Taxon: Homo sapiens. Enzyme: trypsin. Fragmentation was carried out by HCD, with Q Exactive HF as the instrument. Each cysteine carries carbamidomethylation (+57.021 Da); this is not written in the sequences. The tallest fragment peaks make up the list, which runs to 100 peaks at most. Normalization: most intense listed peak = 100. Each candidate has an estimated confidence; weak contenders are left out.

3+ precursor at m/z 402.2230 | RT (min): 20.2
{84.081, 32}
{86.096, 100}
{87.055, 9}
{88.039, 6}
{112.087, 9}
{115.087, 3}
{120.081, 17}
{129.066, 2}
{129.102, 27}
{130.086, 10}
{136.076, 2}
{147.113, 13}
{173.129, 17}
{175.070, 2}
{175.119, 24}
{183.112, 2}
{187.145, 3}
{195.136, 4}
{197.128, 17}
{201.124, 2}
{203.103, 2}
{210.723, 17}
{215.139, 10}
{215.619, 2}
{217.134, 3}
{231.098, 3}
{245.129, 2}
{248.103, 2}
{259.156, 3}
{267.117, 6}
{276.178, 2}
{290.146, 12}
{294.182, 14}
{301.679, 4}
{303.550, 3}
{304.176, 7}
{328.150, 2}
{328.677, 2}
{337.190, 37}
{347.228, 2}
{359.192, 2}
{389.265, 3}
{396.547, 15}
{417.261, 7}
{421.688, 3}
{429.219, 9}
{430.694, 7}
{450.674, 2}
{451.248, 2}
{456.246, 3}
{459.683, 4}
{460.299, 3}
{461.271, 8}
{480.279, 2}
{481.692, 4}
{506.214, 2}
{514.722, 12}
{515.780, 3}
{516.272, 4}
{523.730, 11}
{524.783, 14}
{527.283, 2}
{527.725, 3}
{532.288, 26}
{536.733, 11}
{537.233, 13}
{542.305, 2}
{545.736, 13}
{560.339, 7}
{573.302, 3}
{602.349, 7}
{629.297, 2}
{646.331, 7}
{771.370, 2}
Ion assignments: y1 175.119, y2 290.146, y5++ 337.190, y7++ 451.248, y8++ 524.783, b2 304.176, b3 417.261, b4 532.288, b5 646.331, b8++ 515.780, y3-NH3 429.219, y4-NH3 542.305, y5-NH3++ 328.677, y6-NH3 771.370, y8-NH3++ 516.272, a2 276.178, a3 389.265, precursor-NH3+++ 396.547, IDNL internal 456.246, imm. L/I 86.096, imm. N 87.055, imm. D 88.039, imm. R-NH3 112.087, imm. F 120.081
Candidate peptides:
  RFIDNLRDR (secure)
Formula: C51H85N19O15
Intensity explained: 50%
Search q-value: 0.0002
Protein match: Collagen alpha-1(VI) chain (COL6A1, P12109)
Organism: Homo sapiens
Observed mass: 1203.647 Da